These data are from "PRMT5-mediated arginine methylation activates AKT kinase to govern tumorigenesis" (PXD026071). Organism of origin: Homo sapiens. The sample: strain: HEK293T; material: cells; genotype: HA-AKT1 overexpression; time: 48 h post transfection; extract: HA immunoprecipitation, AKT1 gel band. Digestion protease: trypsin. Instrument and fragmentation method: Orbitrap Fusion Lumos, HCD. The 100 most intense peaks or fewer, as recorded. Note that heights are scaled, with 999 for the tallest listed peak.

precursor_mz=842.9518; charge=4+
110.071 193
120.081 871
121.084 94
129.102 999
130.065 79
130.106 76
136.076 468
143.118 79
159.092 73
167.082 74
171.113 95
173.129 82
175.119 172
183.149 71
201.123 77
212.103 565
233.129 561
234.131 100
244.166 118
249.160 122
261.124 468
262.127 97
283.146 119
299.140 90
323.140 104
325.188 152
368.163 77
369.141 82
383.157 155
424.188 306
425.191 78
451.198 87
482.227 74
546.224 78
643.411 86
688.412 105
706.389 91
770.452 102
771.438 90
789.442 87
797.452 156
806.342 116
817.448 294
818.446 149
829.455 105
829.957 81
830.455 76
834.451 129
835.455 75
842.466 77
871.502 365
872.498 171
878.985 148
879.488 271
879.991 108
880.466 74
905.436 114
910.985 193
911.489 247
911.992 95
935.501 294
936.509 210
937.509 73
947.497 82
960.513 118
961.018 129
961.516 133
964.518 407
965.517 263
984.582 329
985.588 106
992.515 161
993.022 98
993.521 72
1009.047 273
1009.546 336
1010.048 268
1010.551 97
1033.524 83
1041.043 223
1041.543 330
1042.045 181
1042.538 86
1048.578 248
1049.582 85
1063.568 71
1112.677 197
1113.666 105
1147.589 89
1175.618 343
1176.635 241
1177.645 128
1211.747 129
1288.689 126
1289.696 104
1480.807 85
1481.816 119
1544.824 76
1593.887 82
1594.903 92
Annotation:
175.119: y1 +R
706.389: y6
834.451: y7 +Q
935.501: y8 +T
1048.578: y9 +L
1544.824: y14
829.455: y15(2+) +I
910.985: y16(2+) +Y
992.515: y17(2+) +Y
1041.043: y18(2+) +P
688.412: b6
817.448: b7 +E
964.518: b8 +F
1175.618: b10 +PN
1288.689: b11 +L
770.452: y7-CH4SO
871.502: y8-CH4SO
984.582: y9-CH4SO
1112.677: y10-CH4SO
1211.747: y11-CH4SO
1480.807: y14-CH4SO
797.452: y15-CH4SO(2+)
878.985: y16-CH4SO(2+)
960.513: y17-CH4SO(2+)
1009.047: y18-CH4SO(2+)
947.497: b8-NH3
325.188: internal PNL
369.141: internal DGD[Dehydrated]V
383.157: internal IDGD[Dehydrated]
424.188: internal PYY
120.081: immonium F
136.076: immonium Y
121.084: immonium F M+1
425.191: internal PYY M+1
818.446: b7 M+1
829.957: y15(2+) M+1
830.455: y15(2+) M+2
835.455: y7 M+1
872.498: y8-CH4SO M+1
879.488: y16-CH4SO(2+) M+1
879.991: y16-CH4SO(2+) M+2
911.489: y16(2+) M+1
911.992: y16(2+) M+2
936.509: y8 M+1
937.509: y8 M+2
961.018: y17-CH4SO(2+) M+1
961.516: y17-CH4SO(2+) M+2
965.517: b8 M+1
985.588: y9-CH4SO M+1
993.022: y17(2+) M+1
993.521: y17(2+) M+2
1009.546: y18-CH4SO(2+) M+1
1010.048: y18-CH4SO(2+) M+2
1010.551: y18-CH4SO(2+) M+3
1041.543: y18(2+) M+1
1042.045: y18(2+) M+2
1042.538: y18(2+) M+3
1049.582: y9 M+1
1289.696: b11 M+1
1481.816: y14-CH4SO M+1
First choice: KFELGLEFPNLPYYIDGD[Dehydrated]VKLTQSM[Oxidation]AIIR
Reliability: 45%
Could also be: KFELGLEFPNLPYYID[Dehydrated]GDVKLTQSM[Oxidation]AIIR 45%
Localization is not certain.
From protein: Glutathione S-transferase class-mu 26 kDa isozyme (P08515); Position in protein: 45-73; Species: Schistosoma japonicum; Neutral mass: 3367.778 Da